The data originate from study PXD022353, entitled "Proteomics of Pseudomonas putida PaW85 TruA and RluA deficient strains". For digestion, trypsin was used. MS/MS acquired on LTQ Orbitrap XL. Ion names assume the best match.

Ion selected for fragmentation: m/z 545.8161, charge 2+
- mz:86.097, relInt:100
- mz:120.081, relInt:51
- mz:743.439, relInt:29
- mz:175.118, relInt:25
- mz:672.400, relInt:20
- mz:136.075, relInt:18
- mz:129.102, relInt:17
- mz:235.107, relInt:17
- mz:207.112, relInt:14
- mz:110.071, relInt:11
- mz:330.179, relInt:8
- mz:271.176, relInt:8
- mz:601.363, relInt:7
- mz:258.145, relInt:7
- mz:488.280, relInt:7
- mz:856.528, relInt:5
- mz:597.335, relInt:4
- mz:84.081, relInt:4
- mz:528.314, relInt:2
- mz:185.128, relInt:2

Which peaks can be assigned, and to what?
488.280 → y(5)
601.363 → y(6) +L
672.400 → y(7) +A
743.439 → y(8) +A
856.528 → y(9) +I
235.107 → b(2) +FS
129.102 → y(1)-18
271.176 → y(3)-18
330.179 → b(3)-18
207.112 → a(2)
185.128 → int(IA)
84.081 → Imm-K-17
86.097 → Imm-L/I
120.081 → Imm-F

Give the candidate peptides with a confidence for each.
FSIAALAQAAK
Match confidence: 99%

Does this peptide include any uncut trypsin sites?
Count: 0.

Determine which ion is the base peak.
The ion Imm-L/I accounts for m/z 86.097: the immonium ion of leucine or isoleucine.

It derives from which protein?
HTH-type transcriptional regulator HexR (hexR, Q88P32), residues 36 to 46.

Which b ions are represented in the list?
b2.